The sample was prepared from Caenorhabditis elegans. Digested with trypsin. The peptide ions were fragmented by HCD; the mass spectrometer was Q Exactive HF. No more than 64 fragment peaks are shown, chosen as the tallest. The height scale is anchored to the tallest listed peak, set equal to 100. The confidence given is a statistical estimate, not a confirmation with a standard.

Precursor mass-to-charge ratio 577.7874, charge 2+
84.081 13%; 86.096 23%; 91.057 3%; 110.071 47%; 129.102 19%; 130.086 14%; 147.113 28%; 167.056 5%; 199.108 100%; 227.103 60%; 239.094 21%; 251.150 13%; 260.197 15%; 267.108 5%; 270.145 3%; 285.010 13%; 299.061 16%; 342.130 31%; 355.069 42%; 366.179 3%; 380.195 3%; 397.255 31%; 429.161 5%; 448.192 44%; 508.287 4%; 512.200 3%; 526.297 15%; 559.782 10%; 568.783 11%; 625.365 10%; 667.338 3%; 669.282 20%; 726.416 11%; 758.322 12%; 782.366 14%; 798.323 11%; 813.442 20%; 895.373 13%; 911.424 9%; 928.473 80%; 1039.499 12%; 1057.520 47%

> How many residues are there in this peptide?
Peptide length = 10 residues.

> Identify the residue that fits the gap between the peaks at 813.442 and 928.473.
Here the gap is 115.031, a match for aspartate (D) with its residue mass of 115.027.

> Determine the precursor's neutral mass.
Subtract 1.00728 from the m/z and multiply the result by 2: 1153.560 Da.

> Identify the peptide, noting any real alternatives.
- PEDSTVEHIK - confident

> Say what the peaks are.
  84.08 K-NH3 immonium
  86.10 L/I immonium
  110.07 H immonium
  129.10 y1-H2O+
  130.09 y1-NH3+
  147.11 y1+
  199.11 a2+
  227.10 b2+
  251.15 internal HI
  260.20 y2+
  267.11 internal EH
  342.13 b3+
  366.18 internal VEH
  380.20 internal EHI
  397.26 y3+
  429.16 b4+
  448.19 b8++
  508.29 y4-H2O+
  512.20 b5-H2O+
  526.30 y4+
  568.78 parent-H2O++
  625.37 y5+
  726.42 y6+
  758.32 b7+
  813.44 y7+
  895.37 b8+
  928.47 y8+
  1039.50 y9-H2O+
  1057.52 y9+